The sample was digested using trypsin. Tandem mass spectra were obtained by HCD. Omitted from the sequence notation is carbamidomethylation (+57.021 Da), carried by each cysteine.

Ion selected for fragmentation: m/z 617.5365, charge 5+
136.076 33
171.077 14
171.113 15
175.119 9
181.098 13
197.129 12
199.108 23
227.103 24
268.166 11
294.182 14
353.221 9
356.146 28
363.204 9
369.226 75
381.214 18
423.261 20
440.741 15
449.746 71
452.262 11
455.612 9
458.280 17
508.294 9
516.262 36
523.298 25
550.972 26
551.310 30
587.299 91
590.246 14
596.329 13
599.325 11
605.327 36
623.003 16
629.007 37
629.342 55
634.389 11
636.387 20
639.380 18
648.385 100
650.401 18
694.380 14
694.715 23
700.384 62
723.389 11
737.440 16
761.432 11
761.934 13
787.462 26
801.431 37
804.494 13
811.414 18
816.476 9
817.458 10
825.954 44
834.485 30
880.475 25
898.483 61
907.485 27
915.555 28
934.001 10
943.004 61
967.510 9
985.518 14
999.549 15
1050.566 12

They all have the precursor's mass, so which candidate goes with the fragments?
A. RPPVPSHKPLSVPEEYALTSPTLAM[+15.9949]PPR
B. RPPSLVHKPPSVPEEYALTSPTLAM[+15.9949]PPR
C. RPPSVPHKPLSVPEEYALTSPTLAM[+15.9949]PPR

B, that is, RPPSLVHKPPSVPEEYALTSPTLAM[+15.9949]PPR. Match counts for b and y ions: 18 for A, 22 for B and 18 for C.

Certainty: 0.99
Peak identities:
m/z 136.076: Y immonium
m/z 171.113: internal-PT-CO
m/z 175.119: y1+
m/z 181.098: internal-PT-H2O
m/z 197.129: internal-VP
m/z 199.108: internal-PT
m/z 227.103: internal-PE
m/z 356.146: internal-PEE
m/z 369.226: y3+
m/z 381.214: internal-PPSV
m/z 440.741: y8-H2O++
m/z 449.746: y8++
m/z 452.262: y4-CH4SO+
m/z 458.280: b8++
m/z 516.262: y4+
m/z 523.298: y5-CH4SO+
m/z 550.972: b15+++
m/z 551.310: b15+++ isotope
m/z 587.299: y5+
m/z 590.246: internal-PEEYA
m/z 605.327: b16+++
m/z 629.007: b17+++
m/z 629.342: b17+++ isotope
m/z 636.387: y6-CH4SO+
m/z 639.380: b12-H2O++
m/z 648.385: b12++
m/z 650.401: b6+
m/z 700.384: y6+
m/z 761.432: b14++
m/z 761.934: b14++ isotope
m/z 787.462: b7+
m/z 801.431: y7+
m/z 825.954: b15++
m/z 834.485: y8-CH4SO+
m/z 880.475: y8-H2O+
m/z 898.483: y8+
m/z 907.485: b16++
m/z 915.555: b8+
m/z 934.001: b17-H2O++
m/z 943.004: b17++
m/z 967.510: y9-H2O+
m/z 985.518: y9+
m/z 999.549: b18++